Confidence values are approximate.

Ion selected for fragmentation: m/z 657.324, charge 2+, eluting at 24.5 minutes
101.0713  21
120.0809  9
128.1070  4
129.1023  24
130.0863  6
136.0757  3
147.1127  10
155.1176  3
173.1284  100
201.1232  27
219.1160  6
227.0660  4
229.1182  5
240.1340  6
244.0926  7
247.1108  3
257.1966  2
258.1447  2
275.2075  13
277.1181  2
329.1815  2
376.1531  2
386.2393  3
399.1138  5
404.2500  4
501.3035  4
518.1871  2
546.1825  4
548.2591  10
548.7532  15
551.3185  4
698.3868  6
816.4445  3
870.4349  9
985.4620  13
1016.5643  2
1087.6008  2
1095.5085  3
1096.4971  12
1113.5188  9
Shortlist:
- SIQDGDFFEKK, probability 0.99
Chemical formula: C59H88N14O20; Matched intensity: 86%; Backbone bonds with an ion: 8 of 10; Measured neutral mass: 1312.633 Da; Residues whose order the peaks leave open: S1-I2, G5-D6
Marked peaks:
173.1284,a2
201.1232,b2
129.1023,y1-H2O
101.0713,Imm-Q
548.7532,y9-NH3(2+)
275.2075,y2
985.4620,y8
1096.4971,y9-NH3
147.1127,y1
548.2591,y9-H2O(2+)
120.0809,Imm-F
1113.5188,y9
870.4349,y7
244.0926,internal-QD
698.3868,y5
130.0863,y1-NH3
240.1340,internal-EK-H2O
551.3185,y4
404.2500,y3
1095.5085,y9-H2O
386.2393,y3-H2O
329.1815,b3
257.1966,y2-H2O
258.1447,internal-EK
277.1181,internal-FE

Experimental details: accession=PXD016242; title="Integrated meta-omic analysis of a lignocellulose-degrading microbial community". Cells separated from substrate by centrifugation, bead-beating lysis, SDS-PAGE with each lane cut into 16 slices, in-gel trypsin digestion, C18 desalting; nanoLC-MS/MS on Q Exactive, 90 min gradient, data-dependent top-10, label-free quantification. Sample conditions: organism: SEM1b microbial consortium (Ruminiclostridium thermocellum, Coprothermobacter proteolyticus, Methanothermobacter thermautotrophicus and others); material: cells from culture; medium: spruce cellulose medium; time: 23 h. The protease here was trypsin. For these measurements the instrument was Q Exactive and fragmentation was done by HCD.